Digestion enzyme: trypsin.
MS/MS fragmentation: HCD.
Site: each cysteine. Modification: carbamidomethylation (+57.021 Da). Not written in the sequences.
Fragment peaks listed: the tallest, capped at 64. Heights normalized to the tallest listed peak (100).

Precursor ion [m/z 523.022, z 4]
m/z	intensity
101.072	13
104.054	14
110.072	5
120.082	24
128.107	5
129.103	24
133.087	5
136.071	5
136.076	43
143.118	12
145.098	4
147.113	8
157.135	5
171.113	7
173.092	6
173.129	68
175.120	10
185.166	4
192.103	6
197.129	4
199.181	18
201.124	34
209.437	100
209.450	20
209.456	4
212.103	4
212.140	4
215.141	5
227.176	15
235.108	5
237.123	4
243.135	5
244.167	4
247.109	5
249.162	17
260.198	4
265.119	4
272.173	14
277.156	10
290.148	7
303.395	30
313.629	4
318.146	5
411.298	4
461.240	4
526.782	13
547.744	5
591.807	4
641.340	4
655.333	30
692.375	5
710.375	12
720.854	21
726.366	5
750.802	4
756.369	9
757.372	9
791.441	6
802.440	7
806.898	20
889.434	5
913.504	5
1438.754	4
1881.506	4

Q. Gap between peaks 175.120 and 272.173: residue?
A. The difference is 97.053, which corresponds to proline (P), residue mass 97.053.

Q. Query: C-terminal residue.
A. R = arginine.

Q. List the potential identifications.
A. TVLYTAMGAEWRPFGHPR (confident, 99%)

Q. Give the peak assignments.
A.
175.120,y1
272.173,y2
710.375,y6
526.782,y8++
655.333,y11++
720.854,y12++
756.369,y13++
806.898,y14++
201.124,b2
173.129,a2
145.098,internal-TA-CO
173.092,internal-TA
237.123,internal-YT-CO
247.109,internal-YT-H2O
249.162,internal-LY-CO
265.119,internal-YT
277.156,internal-LY
104.054,imm M
110.072,imm H
120.082,imm F
136.076,imm Y